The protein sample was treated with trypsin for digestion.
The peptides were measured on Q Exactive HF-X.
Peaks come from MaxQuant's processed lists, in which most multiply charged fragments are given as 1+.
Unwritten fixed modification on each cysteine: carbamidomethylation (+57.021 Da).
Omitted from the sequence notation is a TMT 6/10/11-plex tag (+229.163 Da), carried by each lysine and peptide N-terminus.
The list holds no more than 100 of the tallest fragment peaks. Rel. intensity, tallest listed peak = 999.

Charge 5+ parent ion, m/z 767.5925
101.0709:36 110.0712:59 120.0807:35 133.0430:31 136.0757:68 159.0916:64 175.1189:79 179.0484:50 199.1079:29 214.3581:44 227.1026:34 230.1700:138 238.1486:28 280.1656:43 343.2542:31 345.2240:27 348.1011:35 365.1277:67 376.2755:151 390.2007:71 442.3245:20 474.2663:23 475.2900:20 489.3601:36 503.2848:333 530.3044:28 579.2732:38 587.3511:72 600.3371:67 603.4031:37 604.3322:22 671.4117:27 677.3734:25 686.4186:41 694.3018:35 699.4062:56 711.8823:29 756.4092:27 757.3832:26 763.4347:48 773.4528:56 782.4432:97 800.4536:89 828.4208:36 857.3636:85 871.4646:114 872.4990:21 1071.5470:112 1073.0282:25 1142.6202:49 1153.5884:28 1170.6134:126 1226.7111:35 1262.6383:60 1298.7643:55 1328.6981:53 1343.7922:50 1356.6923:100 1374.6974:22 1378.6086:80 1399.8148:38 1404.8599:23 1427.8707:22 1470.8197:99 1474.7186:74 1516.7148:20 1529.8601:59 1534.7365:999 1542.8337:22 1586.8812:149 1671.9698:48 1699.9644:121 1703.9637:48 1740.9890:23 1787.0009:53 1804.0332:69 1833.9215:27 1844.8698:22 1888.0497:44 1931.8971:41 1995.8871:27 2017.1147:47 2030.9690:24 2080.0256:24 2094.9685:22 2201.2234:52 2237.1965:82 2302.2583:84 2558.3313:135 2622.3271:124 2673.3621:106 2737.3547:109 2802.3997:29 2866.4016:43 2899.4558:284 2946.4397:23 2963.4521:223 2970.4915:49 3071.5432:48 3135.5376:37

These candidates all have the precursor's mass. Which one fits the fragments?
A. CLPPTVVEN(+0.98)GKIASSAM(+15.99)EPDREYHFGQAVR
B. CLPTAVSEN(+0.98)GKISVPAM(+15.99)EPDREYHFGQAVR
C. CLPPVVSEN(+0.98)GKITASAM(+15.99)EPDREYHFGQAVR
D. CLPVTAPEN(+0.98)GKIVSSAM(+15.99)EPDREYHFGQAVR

The answer is CLPVTAPEN(+0.98)GKIVSSAM(+15.99)EPDREYHFGQAVR, option D. b and y ions matched: 10 for A, 10 for B, 9 for C and 18 for D.

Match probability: 90%
Fragment annotation:
- immonium Q, 101.07
- immonium H, 110.07
- immonium F, 120.08
- immonium C(cam), 133.04
- immonium Y, 136.08
- y1, 175.12
- cleaved tag, 230.17
- y3, 345.22
- b1, 390.20
- a2, 475.29
- b2, 503.28
- y5, 530.30
- b3, 600.34
- a4, 671.41
- y6, 677.37
- b4, 699.41
- int(PEN(+0.98)GK), 756.41
- b5-H2O, 782.44
- b5, 800.45
- y10, 1262.64
- y12, 1474.72
- y16-CH4SO, 1844.87
- y17-CH4SO, 1931.90
- y17, 1995.89
- y18-CH4SO, 2030.97
- y18, 2094.97
- y21-CH4SO, 2558.33
- y21, 2622.33
- y22-CH4SO, 2673.36
- y22, 2737.35
- y23-CH4SO, 2802.40
- y23, 2866.40
- y24-CH4SO, 2899.46
- y24-NH3, 2946.44
- y24, 2963.45
- y25-CH4SO, 2970.49
- y26-CH4SO, 3071.54
- y26, 3135.54